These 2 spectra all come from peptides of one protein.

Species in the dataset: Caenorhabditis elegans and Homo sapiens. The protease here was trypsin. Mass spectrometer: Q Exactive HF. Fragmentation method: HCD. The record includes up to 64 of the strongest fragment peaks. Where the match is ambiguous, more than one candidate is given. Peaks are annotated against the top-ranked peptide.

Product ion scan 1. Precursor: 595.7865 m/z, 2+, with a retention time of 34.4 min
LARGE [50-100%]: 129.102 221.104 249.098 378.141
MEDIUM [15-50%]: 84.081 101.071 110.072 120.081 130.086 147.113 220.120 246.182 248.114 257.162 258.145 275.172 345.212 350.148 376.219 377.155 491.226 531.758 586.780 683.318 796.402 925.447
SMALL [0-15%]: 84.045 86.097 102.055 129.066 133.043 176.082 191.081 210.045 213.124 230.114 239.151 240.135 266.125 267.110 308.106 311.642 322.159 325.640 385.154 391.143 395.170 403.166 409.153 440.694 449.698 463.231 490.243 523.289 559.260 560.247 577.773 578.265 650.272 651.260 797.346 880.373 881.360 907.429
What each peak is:
mz,ion
147.113,y1
275.172,y2
376.219,y3
523.289,y4
683.318,y5
796.402,y6
925.447,y7
463.231,y7++
531.758,y8++
266.125,b2
395.170,b3
129.102,y1-H2O
130.086,y1-NH3
257.162,y2-H2O
258.145,y2-NH3
907.429,y7-H2O
248.114,b2-H2O
249.098,b2-NH3
377.155,b3-H2O
378.141,b3-NH3
490.243,b4-H2O
491.226,b4-NH3
650.272,b5-H2O
651.260,b5-NH3
325.640,b5-H2O++
797.346,b6-H2O
449.698,b7-H2O++
101.071,a1
586.780,parent-H2O++
230.114,internal TQ
267.110,internal HE
308.106,internal C(cam)F
385.154,internal EIC(cam)-H2O
391.143,internal C(cam)FT-H2O
403.166,internal EIC(cam)
409.153,internal C(cam)FT
84.045,immonium E-H2O
84.081,immonium K-NH3
86.097,immonium L/I
102.055,immonium E
110.072,immonium H
120.081,immonium F
133.043,immonium C(cam)
Best match: QHEIC(cam)FTQK
How sure: very high
Alternative assignments: n/a

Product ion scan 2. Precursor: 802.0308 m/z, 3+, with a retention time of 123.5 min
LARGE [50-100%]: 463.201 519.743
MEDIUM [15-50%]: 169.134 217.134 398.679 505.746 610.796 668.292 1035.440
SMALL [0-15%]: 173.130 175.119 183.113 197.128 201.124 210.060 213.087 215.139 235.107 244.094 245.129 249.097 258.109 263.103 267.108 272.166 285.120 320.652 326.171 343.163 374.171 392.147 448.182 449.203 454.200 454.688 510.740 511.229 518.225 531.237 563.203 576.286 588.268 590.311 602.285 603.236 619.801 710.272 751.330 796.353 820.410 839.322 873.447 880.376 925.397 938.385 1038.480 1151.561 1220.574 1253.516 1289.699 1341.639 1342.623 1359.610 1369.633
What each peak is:
mz,ion
285.120,y2
448.182,y3
563.203,y4
710.272,y5
839.322,y6
938.385,y7
1035.440,y8
518.225,y8++
1253.516,y10
531.237,b4
668.292,b5
796.353,b6
398.679,b6++
925.397,b7
463.201,b7++
1038.480,b8
519.743,b8++
1151.561,b9
576.286,b9++
619.801,b10++
1369.633,b11
267.108,y2-H2O
454.200,b7-H2O++
454.688,b7-NH3++
510.740,b8-H2O++
511.229,b8-NH3++
1220.574,b10-H2O
610.796,b10-H2O++
1341.639,a11
169.134,internal PV-CO
173.130,internal LS-CO
183.113,internal LS-H2O
197.128,internal PV
201.124,internal LS
235.107,internal FD-CO
258.109,internal QE
263.103,internal FD
326.171,internal PVE
392.147,internal EFD
588.268,internal PVEFD
751.330,internal PVEFDY
Best match: MNREHQELLSMPVEFDYEH
How sure: very high
Alternative assignments: n/a

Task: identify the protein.
Vitellogenin-6 (vit-6, P18948, Caenorhabditis elegans).